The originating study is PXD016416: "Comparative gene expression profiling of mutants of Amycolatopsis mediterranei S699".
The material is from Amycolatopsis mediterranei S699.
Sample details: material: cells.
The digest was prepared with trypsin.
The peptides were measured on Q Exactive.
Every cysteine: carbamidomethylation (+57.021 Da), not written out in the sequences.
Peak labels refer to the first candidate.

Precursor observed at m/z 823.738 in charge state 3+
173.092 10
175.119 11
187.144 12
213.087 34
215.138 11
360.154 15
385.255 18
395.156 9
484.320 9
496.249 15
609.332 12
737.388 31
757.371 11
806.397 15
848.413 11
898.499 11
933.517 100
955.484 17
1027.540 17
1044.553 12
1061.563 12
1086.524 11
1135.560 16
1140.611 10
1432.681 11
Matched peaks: 175.119 [y1 +R]; 496.249 [y4 +SSF]; 609.332 [y5 +L]; 737.388 [y6 +Q]; 933.517 [y8 +PV]; 1061.563 [y9 +Q]; 848.413 [y14++]; 955.484 [y16++ +TL]; 1086.524 [y18++ +DF]; 1044.553 [y9-NH3]; 395.156 [b4-H2O]; 173.092 [a2]; 187.144 [int. TL-CO]; 213.087 [int. PD]; 215.138 [int. TL]; 360.154 [int. PDF]
Sequence: EAPDFTLNDYNKQPVQLSSFR (strong)
PTMs: none
Chemical formula: C110H165N29O36
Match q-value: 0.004
Protein match: Alkyl hydroperoxide reductase E (RAM_10750, A0A9R0NU11)
Location: 8-28
Species: Amycolatopsis mediterranei
Precursor neutral mass: 2468.192 Da
Cleavage: one end was not made by the enzyme
Order not shown by the fragments: E1-P3, D4-F5, T6-L7, N8-K12, P14-V15, S18-F20